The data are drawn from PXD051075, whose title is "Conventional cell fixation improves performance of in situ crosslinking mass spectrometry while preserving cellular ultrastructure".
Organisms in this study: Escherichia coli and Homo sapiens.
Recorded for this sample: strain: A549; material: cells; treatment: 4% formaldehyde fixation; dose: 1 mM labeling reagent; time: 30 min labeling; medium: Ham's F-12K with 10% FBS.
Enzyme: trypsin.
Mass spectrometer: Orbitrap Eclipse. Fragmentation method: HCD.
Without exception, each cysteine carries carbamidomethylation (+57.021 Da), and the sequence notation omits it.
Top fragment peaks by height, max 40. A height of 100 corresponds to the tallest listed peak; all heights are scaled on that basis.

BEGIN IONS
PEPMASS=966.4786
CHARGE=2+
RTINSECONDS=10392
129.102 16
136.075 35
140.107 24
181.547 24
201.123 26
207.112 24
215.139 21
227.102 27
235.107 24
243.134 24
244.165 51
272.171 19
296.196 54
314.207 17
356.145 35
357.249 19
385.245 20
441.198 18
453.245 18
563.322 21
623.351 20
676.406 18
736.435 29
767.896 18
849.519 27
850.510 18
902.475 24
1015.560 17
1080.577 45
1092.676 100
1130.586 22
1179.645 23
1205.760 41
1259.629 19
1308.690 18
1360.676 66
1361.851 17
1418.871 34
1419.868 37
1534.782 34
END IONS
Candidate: SFYPEEVSSMVLTK(prop)MK, 30%
Precursor neutral mass: 1930.943 Da
Fragment ions:
| m/z | ion |
|---|---|
| 129.10 | y(1)-H2O |
| 136.08 | immonium Y |
| 207.11 | a(2) |
| 235.11 | b(2) |
| 296.20 | VLT-H2O internal |
| 314.21 | VLT internal |
| 356.15 | PEE internal |
| 563.32 | y(4) |
| 676.41 | y(5) |
| 767.90 | y(13) 2+ |
| 1080.58 | y(9) |
| 1179.65 | y(10) |
| 1308.69 | y(11) |
| 1534.78 | y(13) |